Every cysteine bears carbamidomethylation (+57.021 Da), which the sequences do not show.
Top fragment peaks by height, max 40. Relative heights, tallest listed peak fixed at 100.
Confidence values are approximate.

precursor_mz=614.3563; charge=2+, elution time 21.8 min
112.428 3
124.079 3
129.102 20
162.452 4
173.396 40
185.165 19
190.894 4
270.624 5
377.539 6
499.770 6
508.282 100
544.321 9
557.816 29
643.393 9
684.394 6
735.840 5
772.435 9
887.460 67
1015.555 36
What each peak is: 185.165 (a2), 499.770 (y9-NH3++), 508.282 (y9++), 544.321 (y5), 557.816 (y10++), 643.393 (y6), 684.394 (b6), 772.435 (y7), 887.460 (y8), 1015.555 (y9)
Call: IVKDEVANIAR
Conf.: almost certain, 99%
Next best: n/a
Modifications: none
Calculated mass: 1226.6983 Da
Mass error: -0.2 ppm
Share of listed intensity explained: 76%
Bond coverage: 6 of 10
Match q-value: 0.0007
Observed mass: 1226.698 Da

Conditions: Sample source (organism): Ferrimicrobium acidiphilum DSM 19497. Experimental condition: run type: fraction series; strain: DSM 19497; material: cells; fraction: basic reverse phase fraction 07. Enzymatic digestion was performed using trypsin. Tandem mass spectra were obtained on Orbitrap Fusion by means of HCD fragmentation.